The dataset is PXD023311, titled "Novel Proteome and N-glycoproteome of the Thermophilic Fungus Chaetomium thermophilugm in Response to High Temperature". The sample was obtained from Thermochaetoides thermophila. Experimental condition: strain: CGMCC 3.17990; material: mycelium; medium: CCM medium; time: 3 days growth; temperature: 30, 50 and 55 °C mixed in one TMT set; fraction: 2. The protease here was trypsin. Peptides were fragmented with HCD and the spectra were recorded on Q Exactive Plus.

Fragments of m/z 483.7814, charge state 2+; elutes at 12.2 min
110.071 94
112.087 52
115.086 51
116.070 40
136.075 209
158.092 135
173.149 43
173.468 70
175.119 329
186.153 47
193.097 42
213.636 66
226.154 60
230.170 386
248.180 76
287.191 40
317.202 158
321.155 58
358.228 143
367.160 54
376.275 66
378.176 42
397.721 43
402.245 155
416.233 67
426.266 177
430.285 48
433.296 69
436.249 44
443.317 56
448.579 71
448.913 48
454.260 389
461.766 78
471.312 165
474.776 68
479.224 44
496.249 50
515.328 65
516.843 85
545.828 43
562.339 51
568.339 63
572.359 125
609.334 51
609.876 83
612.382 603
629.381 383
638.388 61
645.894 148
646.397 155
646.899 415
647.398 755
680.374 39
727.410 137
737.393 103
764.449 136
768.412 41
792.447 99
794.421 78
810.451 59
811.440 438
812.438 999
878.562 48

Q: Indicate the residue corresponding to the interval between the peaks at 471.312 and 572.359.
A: The match is threonine (T): gap 101.047, residue mass 101.048.

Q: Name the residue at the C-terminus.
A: Arginine, symbol R.

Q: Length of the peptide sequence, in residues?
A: 7 residues.

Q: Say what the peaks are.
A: 175.119 y1 +R, 496.249 y4 +TGY, 609.334 y5 +I, 680.374 y6 +A, 287.191 b1 +[TMT6plex]-G, 358.228 b2 +A, 471.312 b3 +I, 572.359 b4 +T, 629.381 b5 +G, 792.447 b6 +Y, 158.092 y1-NH3, 321.155 y2-NH3, 378.176 y3-NH3, 479.224 y4-NH3, 443.317 a3, 764.449 a6, 474.776 precursor-H2O^2+, 112.087 imm. R-NH3, 136.075 imm. Y, 230.170 intact tag

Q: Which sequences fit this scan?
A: [TMT6plex]-GAITGYR
Confidence in the match: 99%

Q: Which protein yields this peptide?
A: Uncharacterized protein (CTHT_0074730, G0SI71, Chaetomium thermophilum), residues 123 to 129.

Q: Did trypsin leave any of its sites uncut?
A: Missed cleavages: none.

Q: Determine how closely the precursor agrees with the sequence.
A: Calculated m/z: 483.7821; error: -1.5 ppm.

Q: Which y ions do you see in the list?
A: y1, y4, y5 and y6.